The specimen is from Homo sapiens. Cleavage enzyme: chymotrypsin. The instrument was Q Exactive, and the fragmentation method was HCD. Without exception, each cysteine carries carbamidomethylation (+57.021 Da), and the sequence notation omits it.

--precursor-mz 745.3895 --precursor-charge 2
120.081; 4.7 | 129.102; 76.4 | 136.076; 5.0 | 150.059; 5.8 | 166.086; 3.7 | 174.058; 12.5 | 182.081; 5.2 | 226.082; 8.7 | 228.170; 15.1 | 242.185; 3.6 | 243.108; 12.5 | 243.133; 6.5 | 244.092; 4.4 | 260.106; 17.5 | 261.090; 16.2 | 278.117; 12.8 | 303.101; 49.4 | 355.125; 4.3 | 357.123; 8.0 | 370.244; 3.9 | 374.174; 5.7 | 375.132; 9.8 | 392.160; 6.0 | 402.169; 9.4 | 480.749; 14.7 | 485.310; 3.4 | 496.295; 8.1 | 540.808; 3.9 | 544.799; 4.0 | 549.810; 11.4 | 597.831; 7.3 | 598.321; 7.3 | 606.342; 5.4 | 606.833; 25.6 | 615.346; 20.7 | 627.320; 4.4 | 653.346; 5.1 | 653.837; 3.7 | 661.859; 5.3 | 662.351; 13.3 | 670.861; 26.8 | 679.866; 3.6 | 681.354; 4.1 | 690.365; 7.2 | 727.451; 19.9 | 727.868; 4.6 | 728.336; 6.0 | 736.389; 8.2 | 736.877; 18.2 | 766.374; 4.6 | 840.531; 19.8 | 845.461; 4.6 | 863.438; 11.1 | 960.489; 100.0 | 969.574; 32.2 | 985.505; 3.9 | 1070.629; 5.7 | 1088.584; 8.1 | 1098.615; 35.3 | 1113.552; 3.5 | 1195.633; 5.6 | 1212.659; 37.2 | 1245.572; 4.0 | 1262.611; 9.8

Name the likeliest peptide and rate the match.
VKTRLELEENQM
Estimated confidence: 99%
Lower-ranked matches: none found

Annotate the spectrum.
150.059 y1 | 278.117 y2 | 392.160 y3 | 1262.611 y10 | 228.170 b2 | 727.451 b6 | 840.531 b7 | 969.574 b8 | 1098.615 b9 | 549.810 b9 2+ | 1212.659 b10 | 606.833 b10 2+ | 670.861 b11 2+ | 260.106 y2-H2O | 261.090 y2-NH3 | 375.132 y3-NH3 | 1245.572 y10-NH3 | 540.808 b9-H2O 2+ | 1195.633 b10-NH3 | 597.831 b10-H2O 2+ | 598.321 b10-NH3 2+ | 661.859 b11-H2O 2+ | 662.351 b11-NH3 2+ | 736.389 p-H2O 2+ | 736.877 p-NH3 2+ | 226.082 internal EN-H2O | 243.108 internal NQ | 243.133 internal LE | 244.092 internal EN

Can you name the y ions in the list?
y1, y2, y3 and y10.

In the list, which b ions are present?
b2, b6, b7, b8, b9, b10 and b11.

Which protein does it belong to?
ATP-binding cassette sub-family F member 2 (ABCF2, Q9UG63), residues 314 to 325.

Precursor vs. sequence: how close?
Since the calculated m/z is 745.3876, the error works out to +2.6 ppm.